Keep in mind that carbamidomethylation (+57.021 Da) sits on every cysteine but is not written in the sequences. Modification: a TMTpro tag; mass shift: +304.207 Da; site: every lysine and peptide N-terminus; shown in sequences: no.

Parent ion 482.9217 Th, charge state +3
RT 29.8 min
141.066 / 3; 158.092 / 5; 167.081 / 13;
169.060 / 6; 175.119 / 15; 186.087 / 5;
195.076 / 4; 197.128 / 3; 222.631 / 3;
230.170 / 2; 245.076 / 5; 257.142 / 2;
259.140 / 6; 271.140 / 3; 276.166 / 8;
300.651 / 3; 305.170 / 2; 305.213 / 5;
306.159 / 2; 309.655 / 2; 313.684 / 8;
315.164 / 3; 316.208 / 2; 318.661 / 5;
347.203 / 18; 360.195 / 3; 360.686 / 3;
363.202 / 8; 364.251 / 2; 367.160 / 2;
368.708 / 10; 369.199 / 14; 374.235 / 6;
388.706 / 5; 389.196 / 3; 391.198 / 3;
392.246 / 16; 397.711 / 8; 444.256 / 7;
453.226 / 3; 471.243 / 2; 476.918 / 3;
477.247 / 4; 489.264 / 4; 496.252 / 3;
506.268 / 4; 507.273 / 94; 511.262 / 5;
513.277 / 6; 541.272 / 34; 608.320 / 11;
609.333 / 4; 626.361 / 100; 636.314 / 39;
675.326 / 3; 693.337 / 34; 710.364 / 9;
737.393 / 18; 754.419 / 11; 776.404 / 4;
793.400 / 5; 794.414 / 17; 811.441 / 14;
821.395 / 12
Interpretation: SDEGQLS[-18.0106]PATR
Confidence: 0.90
Molecular formula: C54[13C]7H100N16[15N]2O22; Theoretical neutral mass: 1445.7435 Da; Intensity explained: 80%; Protein's organism: Homo sapiens; Observed mass: 1445.743 Da; Order not shown by the fragments: none
Explained peaks:
141.066 / 3 unknown; 158.092 / 5 y1-NH3; 167.081 / 13 int(S[-18.0106]P);
169.060 / 6 unknown; 175.119 / 15 y1; 186.087 / 5 int(GQ);
195.076 / 4 unknown; 197.128 / 3 unknown; 222.631 / 3 y4++;
230.170 / 2 unknown; 245.076 / 5 int(DE); 257.142 / 2 y5++;
259.140 / 6 y2-NH3; 271.140 / 3 unknown; 276.166 / 8 y2;
300.651 / 3 unknown; 305.170 / 2 y6-NH3++; 305.213 / 5 tag ion;
306.159 / 2 unknown; 309.655 / 2 unknown; 313.684 / 8 y6++;
315.164 / 3 unknown; 316.208 / 2 unknown; 318.661 / 5 unknown;
347.203 / 18 y3; 360.195 / 3 unknown; 360.686 / 3 unknown;
363.202 / 8 unknown; 364.251 / 2 a1; 367.160 / 2 unknown;
368.708 / 10 y7-H2O++; 369.199 / 14 y7-NH3++; 374.235 / 6 unknown;
388.706 / 5 unknown; 389.196 / 3 unknown; 391.198 / 3 unknown;
392.246 / 16 b1; 397.711 / 8 y8-NH3++; 444.256 / 7 y4;
453.226 / 3 unknown; 471.243 / 2 unknown; 476.918 / 3 prec-H2O+++;
477.247 / 4 prec-NH3+++; 489.264 / 4 b2-H2O; 496.252 / 3 y5-NH3;
506.268 / 4 unknown; 507.273 / 94 b2; 511.262 / 5 unknown;
513.277 / 6 y5; 541.272 / 34 unknown; 608.320 / 11 a3;
609.333 / 4 y6-NH3; 626.361 / 100 y6; 636.314 / 39 b3;
675.326 / 3 b4-H2O; 693.337 / 34 b4; 710.364 / 9 unknown;
737.393 / 18 y7-NH3; 754.419 / 11 y7; 776.404 / 4 unknown;
793.400 / 5 a5; 794.414 / 17 y8-NH3; 811.441 / 14 y8;
821.395 / 12 b5

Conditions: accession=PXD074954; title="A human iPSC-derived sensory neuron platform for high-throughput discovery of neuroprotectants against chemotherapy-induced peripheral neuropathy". Species of origin: Homo sapiens. Sample conditions: run type: fraction series; extract: Fe-NTA phosphopeptide enrichment; fraction: 17. The enzyme used for digestion was trypsin. Mass spectrometer Orbitrap Ascend, fragmentation HCD.